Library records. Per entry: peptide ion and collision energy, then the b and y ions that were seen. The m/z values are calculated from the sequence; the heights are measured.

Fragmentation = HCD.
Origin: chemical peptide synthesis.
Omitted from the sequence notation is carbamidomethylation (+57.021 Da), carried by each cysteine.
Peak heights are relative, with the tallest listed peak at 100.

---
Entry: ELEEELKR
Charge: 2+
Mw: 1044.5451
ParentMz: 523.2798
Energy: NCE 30
Mz: [175.119,243.134,303.214,337.695,372.177,402.217,416.298,458.759,501.219,545.341,630.262,674.383,803.426,871.441,916.510]
int: [30,24,19,10,7,27,28,32,2,38,3,58,100,2,5]
assignment: ["y1","b2","y2","y5++","b3","y6++","y3","y7++","b4","y4","b5","y5","y6","b7","y7"]

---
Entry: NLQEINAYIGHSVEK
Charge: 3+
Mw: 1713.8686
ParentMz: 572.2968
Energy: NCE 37
Mz: [147.113,228.134,276.155,328.672,356.193,375.224,385.214,462.256,485.235,559.285,599.315,656.336,680.349,769.420,932.484,1003.521,1117.564,1230.648]
int: [40,51,12,4,15,11,5,36,5,10,20,100,5,64,51,31,34,11]
assignment: ["y1","b2","y2","y6++","b3","y3","y7++","y4","b4","y10++","y5","y6","y12++","y7","y8","y9","y10","y11"]

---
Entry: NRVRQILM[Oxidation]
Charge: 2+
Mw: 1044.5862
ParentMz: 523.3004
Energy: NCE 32
Mz: [166.053,263.664,271.151,279.137,327.693,384.235,440.777,526.321,676.381,767.464,775.449,880.548]
int: [82,16,15,41,28,39,100,14,7,3,14,8]
assignment: ["y1","b4++","b2","y2","b5++","b6++","b7++","b4","y5","b6","y6","b7"]

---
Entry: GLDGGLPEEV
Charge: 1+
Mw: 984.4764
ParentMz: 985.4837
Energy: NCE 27
Mz: [247.129,376.171,400.183,473.224,513.267,586.308,610.320,700.351,739.362,868.405]
int: [2,1,6,100,8,4,1,1,3,6]
assignment: ["y2","y3","b5","y4","b6","y5","b7","y7","b8","b9"]